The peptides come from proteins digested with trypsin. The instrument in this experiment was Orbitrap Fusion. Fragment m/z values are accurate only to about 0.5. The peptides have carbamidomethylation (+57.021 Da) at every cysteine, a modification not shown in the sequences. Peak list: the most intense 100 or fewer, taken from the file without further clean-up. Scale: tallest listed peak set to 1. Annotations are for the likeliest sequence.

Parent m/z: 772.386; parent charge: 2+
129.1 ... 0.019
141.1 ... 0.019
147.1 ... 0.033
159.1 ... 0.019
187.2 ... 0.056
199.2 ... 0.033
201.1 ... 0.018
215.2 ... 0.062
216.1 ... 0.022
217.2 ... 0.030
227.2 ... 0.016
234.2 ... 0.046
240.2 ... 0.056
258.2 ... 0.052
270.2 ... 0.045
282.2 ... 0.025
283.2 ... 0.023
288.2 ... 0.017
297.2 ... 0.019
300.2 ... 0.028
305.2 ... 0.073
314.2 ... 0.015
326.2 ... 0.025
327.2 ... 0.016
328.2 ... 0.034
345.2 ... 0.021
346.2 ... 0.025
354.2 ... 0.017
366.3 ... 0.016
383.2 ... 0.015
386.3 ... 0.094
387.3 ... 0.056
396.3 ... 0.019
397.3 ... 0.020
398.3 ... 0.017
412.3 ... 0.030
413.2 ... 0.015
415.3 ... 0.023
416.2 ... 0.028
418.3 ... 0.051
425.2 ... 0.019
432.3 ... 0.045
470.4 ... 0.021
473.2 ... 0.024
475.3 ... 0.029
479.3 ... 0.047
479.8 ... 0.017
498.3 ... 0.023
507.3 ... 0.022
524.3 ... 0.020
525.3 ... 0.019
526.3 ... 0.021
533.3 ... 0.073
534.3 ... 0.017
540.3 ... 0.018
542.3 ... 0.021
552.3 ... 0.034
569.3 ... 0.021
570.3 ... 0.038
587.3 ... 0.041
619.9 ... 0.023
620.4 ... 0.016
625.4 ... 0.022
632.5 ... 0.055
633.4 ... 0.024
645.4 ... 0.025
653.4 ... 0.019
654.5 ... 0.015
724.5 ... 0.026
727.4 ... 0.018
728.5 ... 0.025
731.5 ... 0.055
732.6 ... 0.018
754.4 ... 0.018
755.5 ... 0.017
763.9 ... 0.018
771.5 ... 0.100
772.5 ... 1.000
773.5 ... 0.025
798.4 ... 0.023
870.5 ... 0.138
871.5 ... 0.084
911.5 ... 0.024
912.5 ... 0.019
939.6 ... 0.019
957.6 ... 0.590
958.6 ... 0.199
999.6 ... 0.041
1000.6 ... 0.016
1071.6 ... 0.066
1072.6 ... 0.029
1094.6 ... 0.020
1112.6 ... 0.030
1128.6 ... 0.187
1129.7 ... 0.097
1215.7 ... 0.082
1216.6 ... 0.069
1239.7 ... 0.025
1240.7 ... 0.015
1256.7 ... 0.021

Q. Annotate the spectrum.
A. y1+ +K 147.1, y2+ +S 234.2, y3+ +A 305.2, y4+ +L 418.3, y5+ +D 533.3, y6+ +V 632.5, y7+ +V 731.5, y9+ +PE 957.6, y10+ +N 1071.6, y11+ +G 1128.6, y12+ +Q 1256.7, b2+ +AS 159.1, b4+ +EQ 416.2, b5+ +G 473.2, b6+ +N 587.3, y2-NH3+ 217.2, y9-H2O+ 939.6, b2-H2O+ 141.1, b3-H2O+ 270.2, b6-H2O+ 569.3, b6-NH3+ 570.3, y5+ 13C 534.3, y6+ 13C 633.4, y7+ 13C 732.6, y9+ 13C 958.6, y10+ 13C 1072.6, y11+ 13C 1129.7

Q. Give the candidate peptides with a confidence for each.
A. ASEQGNPEVVDLASK - 0.99

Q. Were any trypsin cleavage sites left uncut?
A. Zero.

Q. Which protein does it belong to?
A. Glutamyl-tRNA reductase (hemA, A9A1Z3), residues 396 to 410.

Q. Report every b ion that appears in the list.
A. b2, b4, b5 and b6.

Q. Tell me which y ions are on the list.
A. y1, y2, y3, y4, y5, y6, y7, y9, y10, y11 and y12.